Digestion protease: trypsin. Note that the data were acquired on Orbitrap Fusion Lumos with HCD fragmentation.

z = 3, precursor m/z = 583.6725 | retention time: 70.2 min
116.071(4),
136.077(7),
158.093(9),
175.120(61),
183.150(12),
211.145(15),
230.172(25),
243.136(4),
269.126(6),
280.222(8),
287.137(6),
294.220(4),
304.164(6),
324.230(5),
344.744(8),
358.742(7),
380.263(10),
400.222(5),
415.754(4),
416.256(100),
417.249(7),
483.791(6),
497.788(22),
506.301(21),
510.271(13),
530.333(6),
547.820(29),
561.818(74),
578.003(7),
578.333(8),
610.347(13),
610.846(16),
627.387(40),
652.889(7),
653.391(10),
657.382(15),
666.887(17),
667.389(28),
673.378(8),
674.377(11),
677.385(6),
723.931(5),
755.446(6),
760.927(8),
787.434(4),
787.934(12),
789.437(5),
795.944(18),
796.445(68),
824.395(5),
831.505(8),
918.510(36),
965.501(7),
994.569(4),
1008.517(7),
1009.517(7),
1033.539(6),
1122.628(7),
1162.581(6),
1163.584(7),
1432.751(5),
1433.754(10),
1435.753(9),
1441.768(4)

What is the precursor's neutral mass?
Result 1747.996 Da; calc: (m/z − 1.00728) × 3.

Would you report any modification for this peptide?
Modified: yes (a TMT 6/10/11-plex tag on the N-terminus and a TMT 6/10/11-plex tag on K1).

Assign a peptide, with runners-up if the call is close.
(tmt)-K(tmt)EDYQPLIER
Reliability: confident, 99%

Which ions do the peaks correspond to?
immonium Y = 136.08 | y1-NH3 = 158.09 | y1 = 175.12 | int. PL-CO = 183.15 | int. PL = 211.15 | cleaved tag = 230.17 | int. IE = 243.14 | y2-NH3 = 287.14 | b1++ = 294.22 | y2 = 304.16 | int. PLI = 324.23 | b2++ = 358.74 | y3-NH3 = 400.22 | b3++ = 416.26 | y3 = 417.25 | b4++ = 497.79 | y4 = 530.33 | b5++ = 561.82 | p-NH3+++ = 578.00 | p-NH3+++ iso1 = 578.33 | b6++ = 610.35 | b6++ iso1 = 610.85 | y5 = 627.39 | b7++ = 666.89 | y6 = 755.45 | b3 = 831.51 | y7 = 918.51 | b4 = 994.57 | y8 = 1033.54 | b5 = 1122.63 | y9 = 1162.58 | y9 iso1 = 1163.58

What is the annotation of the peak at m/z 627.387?
The peak at m/z 627.387 belongs to y5, i.e. the last 5 residues (PLIER), charge 1+.